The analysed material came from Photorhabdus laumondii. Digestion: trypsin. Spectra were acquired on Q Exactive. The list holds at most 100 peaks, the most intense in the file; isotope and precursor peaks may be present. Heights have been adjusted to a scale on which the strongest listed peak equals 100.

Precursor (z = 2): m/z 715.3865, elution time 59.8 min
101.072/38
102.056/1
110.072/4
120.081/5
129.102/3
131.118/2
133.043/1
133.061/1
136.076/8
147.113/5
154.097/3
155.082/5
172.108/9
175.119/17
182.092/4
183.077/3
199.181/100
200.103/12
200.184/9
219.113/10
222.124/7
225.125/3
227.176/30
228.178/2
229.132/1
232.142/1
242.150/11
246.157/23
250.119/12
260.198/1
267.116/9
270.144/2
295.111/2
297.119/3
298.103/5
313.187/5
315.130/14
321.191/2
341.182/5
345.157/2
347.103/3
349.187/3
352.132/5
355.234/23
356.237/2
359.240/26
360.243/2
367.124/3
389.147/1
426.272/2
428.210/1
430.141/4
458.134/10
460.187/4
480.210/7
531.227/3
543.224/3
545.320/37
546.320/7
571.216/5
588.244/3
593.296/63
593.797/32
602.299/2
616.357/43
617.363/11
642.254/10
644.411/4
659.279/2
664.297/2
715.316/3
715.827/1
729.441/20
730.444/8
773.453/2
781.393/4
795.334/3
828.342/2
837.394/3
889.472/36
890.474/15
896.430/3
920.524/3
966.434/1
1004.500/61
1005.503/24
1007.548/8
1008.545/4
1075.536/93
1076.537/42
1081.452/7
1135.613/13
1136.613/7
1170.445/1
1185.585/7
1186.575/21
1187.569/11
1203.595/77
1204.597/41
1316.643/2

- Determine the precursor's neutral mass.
  The neutral mass is 1428.758 Da, from (m/z − 1.00728) × 2.

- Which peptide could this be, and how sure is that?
  LIQADC[+57.0215]LAWLAR
Chance of being right: 0.99

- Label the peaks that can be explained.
  101.072 immonium Q, 133.043 immonium C(cam), 172.108 internal QA-CO, 175.119 y(1), 199.181 a(2), 200.103 internal QA, 200.184 a(2) M+1, 227.176 b(2), 228.178 b(2) M+1, 229.132 y(2)-NH3, 242.150 internal IQ, 246.157 y(2), 313.187 internal IQA, 315.130 internal QAD, 345.157 internal C[+57.0215]LA, 347.103 internal ADC[+57.0215], 355.234 b(3), 356.237 b(3) M+1, 359.240 y(3), 360.243 y(3) M+1, 389.147 internal DC[+57.0215]L, 426.272 b(4), 428.210 internal IQAD, 460.187 internal ADC[+57.0215]L, 545.320 y(4), 546.320 y(4) M+1, 593.296 y(10)-H2O++, 593.797 y(10)-H2O++ M+1, 602.299 y(10)++, 616.357 y(5), 617.363 y(5) M+1, 729.441 y(6), 730.444 y(6) M+1, 889.472 y(7), 890.474 y(7) M+1, 1004.500 y(8), 1005.503 y(8) M+1, 1075.536 y(9), 1076.537 y(9) M+1, 1185.585 y(10)-H2O, 1186.575 y(10)-NH3, 1187.569 y(10)-NH3 M+1, 1203.595 y(10), 1204.597 y(10) M+1

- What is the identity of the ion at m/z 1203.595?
  At m/z 1203.595 the ion is y(10), which denotes the last 10 residues (QADCLAWLAR), charge 1+.

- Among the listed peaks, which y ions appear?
  y1, y2, y3, y4, y5, y6, y7, y8, y9 and y10.